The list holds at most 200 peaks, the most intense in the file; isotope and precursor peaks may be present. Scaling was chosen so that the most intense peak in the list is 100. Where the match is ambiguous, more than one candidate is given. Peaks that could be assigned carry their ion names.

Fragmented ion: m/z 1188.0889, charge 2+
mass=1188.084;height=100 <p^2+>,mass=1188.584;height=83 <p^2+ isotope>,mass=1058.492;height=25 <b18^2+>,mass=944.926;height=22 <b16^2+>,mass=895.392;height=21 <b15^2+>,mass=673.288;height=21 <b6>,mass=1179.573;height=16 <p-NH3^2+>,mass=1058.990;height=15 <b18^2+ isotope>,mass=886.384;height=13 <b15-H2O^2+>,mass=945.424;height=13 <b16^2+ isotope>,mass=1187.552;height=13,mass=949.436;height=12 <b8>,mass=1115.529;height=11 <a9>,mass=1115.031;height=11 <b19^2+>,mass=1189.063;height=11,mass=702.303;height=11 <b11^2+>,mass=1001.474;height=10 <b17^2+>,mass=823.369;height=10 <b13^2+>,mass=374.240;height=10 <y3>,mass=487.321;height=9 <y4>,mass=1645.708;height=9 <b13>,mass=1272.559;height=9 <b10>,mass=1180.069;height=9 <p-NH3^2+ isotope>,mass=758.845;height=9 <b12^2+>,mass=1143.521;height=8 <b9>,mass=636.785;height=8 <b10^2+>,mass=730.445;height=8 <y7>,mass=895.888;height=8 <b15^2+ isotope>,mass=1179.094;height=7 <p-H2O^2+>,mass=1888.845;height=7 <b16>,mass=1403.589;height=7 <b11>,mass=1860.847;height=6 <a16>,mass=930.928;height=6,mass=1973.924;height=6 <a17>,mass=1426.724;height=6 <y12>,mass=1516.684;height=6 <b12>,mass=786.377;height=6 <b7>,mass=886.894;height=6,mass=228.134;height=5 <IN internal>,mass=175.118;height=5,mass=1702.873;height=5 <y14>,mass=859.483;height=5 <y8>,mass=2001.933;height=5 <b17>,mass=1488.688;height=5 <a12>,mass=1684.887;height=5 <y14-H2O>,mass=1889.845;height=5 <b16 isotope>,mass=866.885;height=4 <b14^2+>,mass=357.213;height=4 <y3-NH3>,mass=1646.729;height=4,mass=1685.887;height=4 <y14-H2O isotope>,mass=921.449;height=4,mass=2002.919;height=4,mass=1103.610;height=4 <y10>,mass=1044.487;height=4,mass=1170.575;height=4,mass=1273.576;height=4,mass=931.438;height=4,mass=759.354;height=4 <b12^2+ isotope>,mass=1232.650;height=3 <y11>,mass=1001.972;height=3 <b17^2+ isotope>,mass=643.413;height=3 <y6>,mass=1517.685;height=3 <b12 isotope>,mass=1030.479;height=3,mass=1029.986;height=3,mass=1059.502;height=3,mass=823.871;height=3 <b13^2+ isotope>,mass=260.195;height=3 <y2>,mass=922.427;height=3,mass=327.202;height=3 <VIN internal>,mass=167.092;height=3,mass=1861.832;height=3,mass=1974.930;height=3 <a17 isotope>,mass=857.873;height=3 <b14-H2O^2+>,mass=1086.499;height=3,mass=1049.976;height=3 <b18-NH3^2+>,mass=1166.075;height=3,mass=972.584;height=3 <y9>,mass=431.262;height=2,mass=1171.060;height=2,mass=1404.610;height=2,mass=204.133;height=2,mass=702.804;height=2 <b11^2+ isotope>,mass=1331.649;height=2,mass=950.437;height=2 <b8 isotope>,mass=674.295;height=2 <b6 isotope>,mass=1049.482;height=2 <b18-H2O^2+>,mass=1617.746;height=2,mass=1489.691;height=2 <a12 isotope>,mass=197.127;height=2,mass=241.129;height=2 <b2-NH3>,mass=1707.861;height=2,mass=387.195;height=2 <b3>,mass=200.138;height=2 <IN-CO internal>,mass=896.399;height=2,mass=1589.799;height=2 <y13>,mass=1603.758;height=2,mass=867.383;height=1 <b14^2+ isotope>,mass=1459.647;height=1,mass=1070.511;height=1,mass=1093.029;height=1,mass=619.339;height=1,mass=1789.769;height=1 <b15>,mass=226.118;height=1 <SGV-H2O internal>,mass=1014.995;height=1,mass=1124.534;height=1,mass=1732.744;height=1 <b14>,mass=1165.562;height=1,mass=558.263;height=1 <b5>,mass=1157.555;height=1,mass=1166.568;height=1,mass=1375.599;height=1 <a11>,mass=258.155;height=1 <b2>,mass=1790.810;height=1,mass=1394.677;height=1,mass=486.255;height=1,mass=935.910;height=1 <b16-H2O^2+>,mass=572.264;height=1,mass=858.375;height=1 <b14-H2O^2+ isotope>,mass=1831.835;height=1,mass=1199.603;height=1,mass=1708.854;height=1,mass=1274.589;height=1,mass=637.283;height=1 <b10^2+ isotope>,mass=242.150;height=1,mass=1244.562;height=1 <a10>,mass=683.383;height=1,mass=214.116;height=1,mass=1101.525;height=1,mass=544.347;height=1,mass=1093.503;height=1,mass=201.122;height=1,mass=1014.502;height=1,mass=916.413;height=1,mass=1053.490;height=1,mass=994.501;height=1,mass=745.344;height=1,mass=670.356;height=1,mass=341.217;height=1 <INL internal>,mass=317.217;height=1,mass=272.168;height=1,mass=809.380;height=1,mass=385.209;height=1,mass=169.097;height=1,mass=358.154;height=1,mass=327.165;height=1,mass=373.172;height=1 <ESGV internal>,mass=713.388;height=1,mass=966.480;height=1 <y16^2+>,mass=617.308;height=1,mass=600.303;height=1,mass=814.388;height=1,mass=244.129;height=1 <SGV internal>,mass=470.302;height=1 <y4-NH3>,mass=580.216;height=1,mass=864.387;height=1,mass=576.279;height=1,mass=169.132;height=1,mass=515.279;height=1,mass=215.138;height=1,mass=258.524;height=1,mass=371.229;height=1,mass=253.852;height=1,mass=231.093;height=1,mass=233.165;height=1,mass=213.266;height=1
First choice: TREGNDLYH[Carbamidomethyl]EMIESGVINLK (90%)
Formula: C101H163N29O35S
Theoretical neutral mass: 2374.1587 Da
Intensity explained: 80%
Backbone bonds with an ion: 18 of 19
Species: Mus musculus
Neutral mass: 2374.163 Da
Residues whose order the peaks leave open: T1-R2

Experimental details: Sample from Mus musculus. Recorded for this sample: genotype: wild type. Digestion: trypsin. Run on Q Exactive Plus, fragmented with HCD.